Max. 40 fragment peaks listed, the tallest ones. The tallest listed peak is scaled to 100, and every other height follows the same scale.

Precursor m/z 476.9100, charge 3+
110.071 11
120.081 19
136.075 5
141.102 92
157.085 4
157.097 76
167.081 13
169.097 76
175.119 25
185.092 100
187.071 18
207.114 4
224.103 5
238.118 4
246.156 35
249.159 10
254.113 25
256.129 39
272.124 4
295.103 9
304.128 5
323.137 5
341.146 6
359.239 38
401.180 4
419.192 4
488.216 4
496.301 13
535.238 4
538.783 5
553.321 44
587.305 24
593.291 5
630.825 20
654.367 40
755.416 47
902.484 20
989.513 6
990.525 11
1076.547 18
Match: APSPSSFTTGHLAR - 99%
Mods: none; Theoretical neutral mass: 1427.7157 Da; Precursor mass error: -5.3 ppm; Explained intensity: 89%; From protein: Ras and Rab interactor 1 (RIN1, Q13671); Order not fixed by the main ion series: A1-P2
Labelled peaks:
110.071 11 Imm-H
120.081 19 Imm-F
136.075 5 ?
141.102 92 a2
157.085 4 ?
157.097 76 int(PS-CO)
167.081 13 int(PS-H2O)
169.097 76 b2
175.119 25 y1
185.092 100 int(PS)
187.071 18 ?
207.114 4 ?
224.103 5 ?
238.118 4 b3-H2O
246.156 35 y2
249.159 10 ?
254.113 25 int(SPS-H2O)
256.129 39 b3
272.124 4 int(SPS)
295.103 9 ?
304.128 5 ?
323.137 5 ?
341.146 6 ?
359.239 38 y3
401.180 4 ?
419.192 4 int(PSSF)
488.216 4 ?
496.301 13 y4
535.238 4 ?
538.783 5 y10(2+)
553.321 44 y5
587.305 24 y11(2+)
593.291 5 ?
630.825 20 y12(2+)
654.367 40 y6
755.416 47 y7
902.484 20 y8
989.513 6 y9
990.525 11 ?
1076.547 18 y10

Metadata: Organism: Homo sapiens. Frag. method: HCD.